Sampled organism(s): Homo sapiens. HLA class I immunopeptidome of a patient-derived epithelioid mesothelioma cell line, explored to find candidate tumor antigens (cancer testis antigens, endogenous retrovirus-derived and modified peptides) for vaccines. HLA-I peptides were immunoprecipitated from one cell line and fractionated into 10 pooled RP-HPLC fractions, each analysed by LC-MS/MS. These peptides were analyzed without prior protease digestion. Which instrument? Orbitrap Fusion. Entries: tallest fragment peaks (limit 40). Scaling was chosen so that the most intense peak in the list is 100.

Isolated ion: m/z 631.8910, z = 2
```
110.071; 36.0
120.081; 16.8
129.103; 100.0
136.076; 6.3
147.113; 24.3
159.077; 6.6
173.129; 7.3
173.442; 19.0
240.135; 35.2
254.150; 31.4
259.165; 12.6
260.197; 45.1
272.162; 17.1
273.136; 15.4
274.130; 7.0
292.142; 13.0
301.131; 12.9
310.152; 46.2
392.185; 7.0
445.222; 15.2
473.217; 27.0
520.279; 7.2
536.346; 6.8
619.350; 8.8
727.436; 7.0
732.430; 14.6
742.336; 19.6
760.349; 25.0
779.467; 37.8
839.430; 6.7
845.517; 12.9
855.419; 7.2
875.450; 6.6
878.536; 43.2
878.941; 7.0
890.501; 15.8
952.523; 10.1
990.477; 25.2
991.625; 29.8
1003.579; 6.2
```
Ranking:
1) ASILVKDYILK [high]
Modified residues: none
Chemical formula: C60H103N13O16
Theoretical neutral mass: 1261.7646 Da
Explained intensity: 49%
Cleavages seen: 8 of 10
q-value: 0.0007
Taxon: Homo sapiens
Measured neutral mass: 1261.767 Da
Identified fragments: 147.11 y1 +K | 260.20 y2 +L | 536.35 y4 +YI | 779.47 y6 +KD | 878.54 y7 +V | 991.63 y8 +L | 159.08 b2 +AS | 272.16 b3 +I | 727.44 b7 | 890.50 b8 +Y | 1003.58 b9 +I | 129.10 y1-H2O | 254.15 b3-H2O | 392.19 internal-DYI | 520.28 internal-KDYI | 136.08 Imm-Y